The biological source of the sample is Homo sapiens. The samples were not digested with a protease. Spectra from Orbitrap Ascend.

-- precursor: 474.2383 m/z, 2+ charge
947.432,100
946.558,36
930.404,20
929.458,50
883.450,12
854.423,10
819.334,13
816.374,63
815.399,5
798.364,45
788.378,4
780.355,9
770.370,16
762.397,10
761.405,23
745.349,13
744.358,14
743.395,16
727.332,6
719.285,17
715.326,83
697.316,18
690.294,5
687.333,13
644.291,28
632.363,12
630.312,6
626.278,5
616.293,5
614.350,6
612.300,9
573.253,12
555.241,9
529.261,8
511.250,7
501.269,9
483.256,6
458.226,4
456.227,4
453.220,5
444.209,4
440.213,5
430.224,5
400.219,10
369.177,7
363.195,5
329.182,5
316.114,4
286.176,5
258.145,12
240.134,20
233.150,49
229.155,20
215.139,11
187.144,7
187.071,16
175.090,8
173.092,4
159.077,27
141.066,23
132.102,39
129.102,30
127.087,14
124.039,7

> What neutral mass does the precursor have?
Take the m/z, subtract 1.00728, multiply what remains by 2, and you get 946.462 Da.

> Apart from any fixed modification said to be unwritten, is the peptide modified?
None.

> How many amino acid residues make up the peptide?
Residues: 9.

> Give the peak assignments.
132.102 (y1 +L); 233.150 (y2 +T); 632.363 (y6); 761.405 (y7 +E); 187.071 (b2 +GE); 316.114 (b3 +E); 444.209 (b4 +K); 573.253 (b5 +E); 644.291 (b6 +A); 715.326 (b7 +A); 816.374 (b8 +T); 215.139 (y2-H2O); 286.176 (y3-H2O); 614.350 (y6-H2O); 743.395 (y7-H2O); 555.241 (b5-H2O); 626.278 (b6-H2O); 697.316 (b7-H2O); 798.364 (b8-H2O); 159.077 (a2); 616.293 (a6); 687.333 (a7); 788.378 (a8); 173.092 (AT internal); 240.134 (EK-H2O internal); 258.145 (EK internal); 329.182 (KEA internal); 400.219 (KEAA internal); 458.226 (EKEA internal)

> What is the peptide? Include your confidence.
1. GEEKEAATL - confident